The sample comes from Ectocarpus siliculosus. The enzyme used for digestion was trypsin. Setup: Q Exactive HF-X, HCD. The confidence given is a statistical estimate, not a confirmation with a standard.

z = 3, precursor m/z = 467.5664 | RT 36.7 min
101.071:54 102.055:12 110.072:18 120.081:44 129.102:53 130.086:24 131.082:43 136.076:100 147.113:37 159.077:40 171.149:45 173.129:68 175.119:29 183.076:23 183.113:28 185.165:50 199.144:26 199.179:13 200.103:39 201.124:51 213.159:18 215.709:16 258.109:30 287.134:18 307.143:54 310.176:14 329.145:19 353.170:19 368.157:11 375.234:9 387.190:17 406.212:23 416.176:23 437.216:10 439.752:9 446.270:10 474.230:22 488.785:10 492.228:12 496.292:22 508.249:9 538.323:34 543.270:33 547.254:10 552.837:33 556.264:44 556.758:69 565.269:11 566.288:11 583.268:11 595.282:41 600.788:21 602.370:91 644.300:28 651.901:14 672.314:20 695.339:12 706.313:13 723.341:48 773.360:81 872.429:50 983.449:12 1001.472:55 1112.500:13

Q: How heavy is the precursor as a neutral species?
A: Multiplying (m/z − 1.00728) by 3 gives a neutral mass of 1399.677 Da.

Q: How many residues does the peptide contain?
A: Number of residues: 12.

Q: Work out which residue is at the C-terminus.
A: K (lysine).

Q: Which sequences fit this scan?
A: ISAQEVTEHVC(cam)K (almost certain)

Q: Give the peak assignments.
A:
* 147.11 = y1 +K
* 307.14 = y2 +C(cam)
* 406.21 = y3 +V
* 543.27 = y4 +H
* 672.31 = y5 +E
* 773.36 = y6 +T
* 872.43 = y7 +V
* 1001.47 = y8 +E
* 565.27 = y9(2+) +Q
* 600.79 = y10(2+) +A
* 644.30 = y11(2+) +S
* 201.12 = b2 +IS
* 129.10 = y1-H2O
* 130.09 = y1-NH3
* 1112.50 = y9-NH3
* 556.26 = y9-H2O(2+)
* 556.76 = y9-NH3(2+)
* 183.11 = b2-H2O
* 173.13 = a2
* 287.13 = internal-SAQ
* 329.15 = internal-AQE
* 368.16 = internal-TEH
* 416.18 = internal-SAQE
* 101.07 = immonium Q
* 102.06 = immonium E
* 110.07 = immonium H
Another precursor seems to contribute: VLQSAFDR [z=2] - y1 175.12, b2 213.16, y3 437.22, y4 508.25, y5 595.28, y6 723.34